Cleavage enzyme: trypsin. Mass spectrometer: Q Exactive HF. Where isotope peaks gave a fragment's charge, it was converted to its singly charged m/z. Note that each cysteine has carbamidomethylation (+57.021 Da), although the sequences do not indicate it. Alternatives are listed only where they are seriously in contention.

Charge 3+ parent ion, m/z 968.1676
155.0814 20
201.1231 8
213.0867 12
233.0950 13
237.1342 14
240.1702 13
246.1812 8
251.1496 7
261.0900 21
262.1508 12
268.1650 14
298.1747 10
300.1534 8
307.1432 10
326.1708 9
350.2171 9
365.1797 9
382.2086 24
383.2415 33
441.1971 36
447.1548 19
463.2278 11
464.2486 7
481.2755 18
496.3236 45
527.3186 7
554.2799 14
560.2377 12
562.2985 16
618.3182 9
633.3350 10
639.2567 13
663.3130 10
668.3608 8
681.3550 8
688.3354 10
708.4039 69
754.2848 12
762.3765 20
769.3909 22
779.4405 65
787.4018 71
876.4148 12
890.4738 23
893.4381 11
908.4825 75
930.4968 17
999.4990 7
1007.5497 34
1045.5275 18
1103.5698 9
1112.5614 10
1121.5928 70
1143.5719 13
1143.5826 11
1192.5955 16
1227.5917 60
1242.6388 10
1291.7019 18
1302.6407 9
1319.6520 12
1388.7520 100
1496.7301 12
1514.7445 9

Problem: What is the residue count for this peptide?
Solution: 27 amino acid residues.

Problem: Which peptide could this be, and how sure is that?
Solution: MEGEIKVPDLDISSPGINVEAPDIHVK (confident, 99%)

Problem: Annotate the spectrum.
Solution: 155.0814 -> internal-PG, 201.1231 -> internal-IS, 213.0867 -> internal-PD, 233.0950 -> a2+, 237.1342 -> internal-HV, 246.1812 -> y2+, 251.1496 -> internal-IH, 261.0900 -> b2+, 268.1650 -> internal-PGI, 300.1534 -> internal-GEI, 326.1708 -> internal-PDL, 350.2171 -> internal-IHV, 382.2086 -> internal-PGIN, 383.2415 -> y3+, 441.1971 -> internal-PDLD, 447.1548 -> b4+, 463.2278 -> internal-PDIH, 481.2755 -> internal-PGINV, 496.3236 -> y4+, 554.2799 -> internal-PDLDI, 560.2377 -> b5+, 562.2985 -> internal-PDIHV, 688.3354 -> b6+, 708.4039 -> y6+, 769.3909 -> b7-H2O+, 779.4405 -> y7+, 787.4018 -> b7+, 890.4738 -> y8-H2O+, 908.4825 -> y8+, 1007.5497 -> y9+, 1112.5614 -> b10+, 1121.5928 -> y10+, 1227.5917 -> b11+, 1291.7019 -> y12+, 1388.7520 -> y13+, 1496.7301 -> b14-H2O+, 1514.7445 -> b14+